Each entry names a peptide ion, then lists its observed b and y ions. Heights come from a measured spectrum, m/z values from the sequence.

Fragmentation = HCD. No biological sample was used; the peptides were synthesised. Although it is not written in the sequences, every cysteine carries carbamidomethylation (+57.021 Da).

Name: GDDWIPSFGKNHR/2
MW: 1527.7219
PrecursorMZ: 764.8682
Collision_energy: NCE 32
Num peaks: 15
175.119 7 y1+
288.083 8 b3+
312.178 2 y2+
423.222 3 y7++
471.749 23 y8++
474.162 14 b4+
528.291 2 y9++
587.246 4 b5+
611.337 4 y5+
621.331 2 y10++
736.357 3 y12++
758.406 3 y6+
845.438 6 y7+
942.490 100 y8+
1055.574 5 y9+

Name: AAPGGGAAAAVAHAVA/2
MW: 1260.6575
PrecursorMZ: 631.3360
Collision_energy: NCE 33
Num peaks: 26
143.081 5 b2+
189.123 3 y2+
240.134 1 b3+
260.160 2 y3+
297.156 2 b4+
354.177 3 b5+
397.219 16 y4+
411.199 22 b6+
468.257 12 y5+
482.236 15 b7+
553.273 13 b8+
560.299 100 y14++
567.325 6 y6+
586.812 1 b15++
595.817 3 y15++
624.310 3 b9+
638.362 9 y7+
709.399 10 y8+
780.436 12 y9+
794.416 1 b11+
851.473 3 y10+
908.495 4 y11+
965.516 8 y12+
1002.512 1 b13+
1022.538 17 y13+
1119.591 5 y14+

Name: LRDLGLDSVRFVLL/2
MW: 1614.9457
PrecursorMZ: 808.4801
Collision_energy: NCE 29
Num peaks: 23
132.102 2 y1+
245.186 15 y2+
270.192 13 b2+
385.219 34 b3+
498.303 3 b4+
555.325 7 b5+
563.322 27 b10++
636.857 10 b11++
647.424 4 y5+
668.409 5 b6+
686.391 25 b12++
742.933 37 b13++
746.492 3 y6+
751.938 87 y13++
783.436 100 b7+
833.524 100 y7+
870.468 3 b8+
948.551 10 y8+
969.536 3 b9+
1061.635 5 y9+
1118.657 13 y10+
1231.741 23 y11+
1346.768 21 y12+

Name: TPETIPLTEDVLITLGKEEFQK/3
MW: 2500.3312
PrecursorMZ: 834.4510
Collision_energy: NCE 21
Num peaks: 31
147.113 2 y1+
199.108 7 b2+
275.171 1 y2+
328.150 8 b3+
422.240 1 y3+
429.198 10 b4+
489.766 1 y8++
540.290 1 y9++
542.282 32 b5+
551.282 1 y4+
596.832 1 y10++
653.374 1 y11++
680.325 1 y5+
702.909 1 y12++
808.420 1 y6+
824.943 1 y14++
865.441 5 y7+
875.467 2 y15++
932.009 1 y16++
976.035 1 b18++
978.525 1 y8+
980.536 100 y17++
1037.078 9 y18++
1079.573 2 y9+
1087.601 8 y19++
1152.123 7 y20++
1178.120 1 b21++
1192.657 1 y10+
1196.604 1 b11+
1305.741 1 y11+
1309.689 1 b12+

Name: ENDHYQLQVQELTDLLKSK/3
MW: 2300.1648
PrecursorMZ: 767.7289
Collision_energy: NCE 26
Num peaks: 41
147.113 10 y1+
234.145 37 y2+
362.240 27 y3+
394.154 3 b6++
402.745 6 y7++
450.696 14 b7++
459.287 14 y8++
475.324 17 y4+
496.179 10 b4+
514.725 79 b8++
523.808 12 y9++
564.259 39 b9++
587.838 34 y10++
628.289 21 b10++
637.372 34 y11++
659.242 12 b5+
692.810 60 b11++
701.401 15 y12++
703.435 41 y6+
749.352 16 b12++
757.943 13 y13++
787.301 27 b6+
799.876 14 b13++
804.483 100 y7+
821.972 8 y14++
857.389 15 b14++
900.385 48 b7+
903.504 13 y15++
913.931 6 b15++
917.567 56 y8+
970.473 7 b16++
972.033 10 y16++
1028.443 70 b8+
1034.521 3 b17++
1046.609 75 y9+
1078.037 5 b18++
1127.512 42 b9+
1174.668 49 y10+
1255.570 9 b10+
1273.736 26 y11+
1384.613 6 b11+

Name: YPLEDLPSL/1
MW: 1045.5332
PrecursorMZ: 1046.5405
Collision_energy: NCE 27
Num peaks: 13
219.134 2 y2+
261.123 8 b2+
316.187 35 y3+
374.207 8 b3+
429.271 10 y4+
503.250 17 b4+
544.298 1 y5+
618.277 51 b5+
673.340 2 y6+
731.361 100 b6+
828.414 5 b7+
883.477 6 y8+
915.446 6 b8+

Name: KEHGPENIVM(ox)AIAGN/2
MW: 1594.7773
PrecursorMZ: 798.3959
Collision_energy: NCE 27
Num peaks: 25
133.061 8 y1+
190.082 6 y2+
258.145 3 b2+
261.119 12 y3+
374.203 4 y4+
395.204 4 b3+
445.241 4 y5+
452.225 3 b4+
453.227 2 b8++
502.762 3 b9++
576.279 23 b10++
592.276 4 y6+
611.798 100 b11++
668.340 48 b12++
678.321 2 b6+
691.344 3 y7+
703.858 36 b13++
732.369 16 b14++
792.363 2 b7+
905.448 8 b8+
1004.516 12 b9+
1151.551 5 b10+
1201.588 1 y12+
1222.589 7 b11+
1335.673 6 b12+

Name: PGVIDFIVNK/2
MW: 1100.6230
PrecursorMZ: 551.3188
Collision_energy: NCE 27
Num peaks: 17
147.113 21 y1+
155.081 62 b2+
254.150 100 b3+
261.156 46 y2+
360.224 33 y3+
367.234 30 b4+
473.308 10 y4+
482.261 32 b5+
620.377 39 y5+
629.329 14 b6+
735.404 79 y6+
742.413 26 b7+
841.482 15 b8+
848.488 84 y7+
947.556 28 y8+
955.525 7 b9+
1004.578 57 y9+

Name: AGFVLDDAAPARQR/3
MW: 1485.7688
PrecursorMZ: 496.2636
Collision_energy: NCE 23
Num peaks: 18
129.066 2 b2+
175.119 1 y1+
276.134 16 b3+
303.178 1 y2+
314.188 1 y5++
349.706 1 y6++
375.203 7 b4+
385.225 5 y7++
442.738 6 y8++
488.287 2 b5+
500.252 34 y9++
556.794 100 y10++
603.314 1 b6+
606.328 52 y11++
627.369 1 y5+
679.862 11 y12++
708.373 12 y13++
718.341 1 b7+

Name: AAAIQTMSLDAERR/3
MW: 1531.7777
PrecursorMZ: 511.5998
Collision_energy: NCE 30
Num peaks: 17
143.081 30 b2+
175.119 20 y1+
214.119 29 b3+
266.154 5 y4++
327.203 4 b4+
331.220 7 y2+
380.209 3 y6++
423.725 6 y7++
455.261 2 b5+
489.245 12 y8++
531.300 15 y4+
539.769 51 y9++
603.798 100 y10++
660.340 57 y11++
687.349 4 b7+
695.859 90 y12++
731.378 16 y13++

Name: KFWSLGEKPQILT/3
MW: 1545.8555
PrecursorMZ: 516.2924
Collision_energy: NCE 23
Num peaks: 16
120.066 27 y1+
233.150 9 y2+
276.171 2 b2+
360.197 1 b6++
462.250 5 b3+
549.282 4 b4+
571.345 1 y5+
601.322 29 b10++
636.353 1 y11++
657.864 100 b11++
662.366 10 b5+
714.406 43 b12++
719.388 1 b6+
848.430 9 b7+
885.504 1 y8+
976.525 1 b8+

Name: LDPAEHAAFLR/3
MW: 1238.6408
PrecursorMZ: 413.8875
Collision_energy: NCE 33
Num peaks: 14
175.119 27 y1+
229.118 29 b2+
288.203 7 y2+
357.706 49 y6++
422.227 22 y7++
435.271 25 y3+
457.746 46 y8++
506.272 100 y9++
533.272 3 b10++
563.786 13 y10++
577.346 69 y5+
714.405 45 y6+
843.447 25 y7+
914.484 23 y8+

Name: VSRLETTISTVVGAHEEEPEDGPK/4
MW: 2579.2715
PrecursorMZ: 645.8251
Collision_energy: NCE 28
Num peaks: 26
147.113 4 y1+
187.108 8 b2+
244.166 3 y2+
301.187 16 y3+
321.658 4 y6++
394.219 6 b7++
416.214 5 y4+
450.761 9 b8++
494.277 4 b9++
583.752 11 y10++
585.336 13 b5+
619.270 6 y11++
642.309 13 y6+
647.781 35 y12++
686.383 7 b6+
697.315 76 y13++
746.849 49 y14++
771.352 6 y7+
787.431 55 b7+
797.373 37 y15++
840.889 100 y16++
897.431 8 y17++
987.547 5 b9+
1029.437 7 y9+
1088.595 5 b10+
1166.496 4 y10+

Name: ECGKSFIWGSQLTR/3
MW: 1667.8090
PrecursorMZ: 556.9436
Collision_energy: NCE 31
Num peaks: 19
175.119 11 y1+
276.167 9 y2+
290.081 4 b2+
302.674 2 y5++
389.251 18 y3+
424.225 11 y7++
504.734 2 b8++
517.309 14 y4+
562.229 2 b5+
604.341 26 y5+
661.363 100 y6+
661.864 2 y11++
690.375 6 y12++
709.297 6 b6+
770.390 4 y13++
822.381 10 b7+
847.442 49 y7+
960.526 2 y8+
1194.627 1 y10+